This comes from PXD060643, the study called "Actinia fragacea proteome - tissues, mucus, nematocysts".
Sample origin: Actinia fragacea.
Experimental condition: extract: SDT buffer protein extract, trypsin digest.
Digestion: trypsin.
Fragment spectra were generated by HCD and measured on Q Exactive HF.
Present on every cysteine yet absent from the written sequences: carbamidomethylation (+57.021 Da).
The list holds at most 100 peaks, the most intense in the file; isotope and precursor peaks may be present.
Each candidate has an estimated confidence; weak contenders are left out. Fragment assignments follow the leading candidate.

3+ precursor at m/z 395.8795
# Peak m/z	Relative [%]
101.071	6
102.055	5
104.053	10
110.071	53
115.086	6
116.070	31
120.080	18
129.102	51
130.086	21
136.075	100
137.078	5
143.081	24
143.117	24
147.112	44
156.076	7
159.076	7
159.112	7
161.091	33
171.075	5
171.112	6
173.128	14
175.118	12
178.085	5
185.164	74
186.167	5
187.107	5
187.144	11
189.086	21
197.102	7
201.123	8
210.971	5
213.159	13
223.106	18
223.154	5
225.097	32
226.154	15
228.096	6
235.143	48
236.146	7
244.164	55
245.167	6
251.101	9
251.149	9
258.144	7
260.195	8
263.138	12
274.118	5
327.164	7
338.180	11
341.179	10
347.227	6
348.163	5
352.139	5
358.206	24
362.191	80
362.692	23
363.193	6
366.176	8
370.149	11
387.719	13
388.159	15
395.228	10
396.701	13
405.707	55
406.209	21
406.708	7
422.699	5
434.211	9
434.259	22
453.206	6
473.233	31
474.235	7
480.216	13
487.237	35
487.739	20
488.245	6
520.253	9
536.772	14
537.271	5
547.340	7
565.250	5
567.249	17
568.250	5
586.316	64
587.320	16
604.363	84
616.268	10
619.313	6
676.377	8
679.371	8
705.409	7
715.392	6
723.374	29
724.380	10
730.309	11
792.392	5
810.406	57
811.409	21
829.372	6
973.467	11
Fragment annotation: 147.112 is y1+; 244.164 is y2+; 358.206 is y3+; 473.233 is y4+; 586.316 is y5+; 723.374 is y6+; 362.191 is y6++; 810.406 is y7+; 405.707 is y7++; 973.467 is y8+; 487.237 is y8++; 536.772 is y9++; 213.159 is b2+; 129.102 is y1-H2O+; 130.086 is y1-NH3+; 226.154 is y2-H2O+; 341.179 is y3-NH3+; 792.392 is y7-H2O+; 185.164 is a2+; 197.102 is SH-CO internal; 223.106 is YS-CO internal; 223.154 is HL-CO internal; 225.097 is SH internal; 235.143 is VY-CO internal; 251.101 is YS internal; 251.149 is HL internal; 263.138 is VY internal; 338.180 is SHL internal; 366.176 is HLD internal; 370.149 is YSH-H2O internal; 388.159 is YSH internal; 453.206 is SHLD internal; 480.216 is HLDN internal; 110.071 is H immonium; 136.075 is Y immonium; 137.078 is Y immonium M+1; 186.167 is a2+ M+1; 236.146 is VY-CO internal M+1; 245.167 is y2+ M+1; 362.692 is y6++ M+1; 363.193 is y6++ M+2; 406.209 is y7++ M+1; 406.708 is y7++ M+2; 474.235 is y4+ M+1; 487.739 is y8++ M+1; 488.245 is y8++ M+2; 537.271 is y9++ M+1; 587.320 is y5+ M+1; 724.380 is y6+ M+1; 811.409 is y7+ M+1
ID: IVYSHLDNPK (confidence 0.99)
Calculated monoisotopic mass: 1184.6190 Da | Mass error: -1.9 ppm | Bond coverage: 9 of 9 | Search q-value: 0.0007 | Order taken from the database: none